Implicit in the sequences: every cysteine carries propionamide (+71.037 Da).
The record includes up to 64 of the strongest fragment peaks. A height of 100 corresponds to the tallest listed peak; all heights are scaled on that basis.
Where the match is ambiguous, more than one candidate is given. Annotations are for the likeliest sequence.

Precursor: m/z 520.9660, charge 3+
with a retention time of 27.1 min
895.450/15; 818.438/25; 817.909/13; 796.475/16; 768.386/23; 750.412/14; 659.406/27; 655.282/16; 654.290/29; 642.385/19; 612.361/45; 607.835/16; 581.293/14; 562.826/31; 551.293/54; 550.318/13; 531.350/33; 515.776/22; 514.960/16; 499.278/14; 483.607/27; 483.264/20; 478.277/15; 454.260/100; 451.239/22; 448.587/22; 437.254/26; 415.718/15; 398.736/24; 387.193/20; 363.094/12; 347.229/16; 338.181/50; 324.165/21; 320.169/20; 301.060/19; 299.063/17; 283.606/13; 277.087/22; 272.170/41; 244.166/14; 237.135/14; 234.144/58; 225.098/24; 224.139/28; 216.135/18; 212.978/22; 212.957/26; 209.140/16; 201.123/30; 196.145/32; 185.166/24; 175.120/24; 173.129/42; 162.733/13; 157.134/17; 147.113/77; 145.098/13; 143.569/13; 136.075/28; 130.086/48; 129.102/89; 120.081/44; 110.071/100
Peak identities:
147.113,y1
234.144,y2
347.229,y3
531.350,y5
659.406,y6
796.475,y7
398.736,y7++
562.826,y10++
612.361,y11++
454.260,y12+++
201.123,b2
338.181,b3
437.254,b4
515.776,b9++
551.293,b10++
607.835,b11++
129.102,y1-H2O
130.086,y1-NH3
216.135,y2-H2O
642.385,y6-NH3
320.169,b3-H2O
173.129,a2
514.960,precursor-H2O+++
209.140,internal HV-CO
225.098,internal SH
237.135,internal HV
324.165,internal SHV
110.071,Imm-H
Sequence: LSHVISQHQALLSK (prob. 99%)
Mods: none
Formula: C69H117N21O20
Explained intensity: 59%
Backbone bonds with an ion: 10 of 13
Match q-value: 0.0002
Protein match: ATP synthase F(1) complex subunit alpha, mitochondrial (ATP5F1A, P19483)
Residues: 512-525
Precursor neutral mass: 1559.876 Da
Termini: one end was not made by the enzyme

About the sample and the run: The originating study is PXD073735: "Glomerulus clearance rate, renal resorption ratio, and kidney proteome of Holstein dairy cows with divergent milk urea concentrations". Sample from Bos taurus. Recorded for this sample: strain: German Holstein; material: kidney cortex and medulla; medium: total mixed ration, 15% crude protein. Cleavage enzyme: trypsin. The mass spectrometer used for acquisition was Q Exactive HF.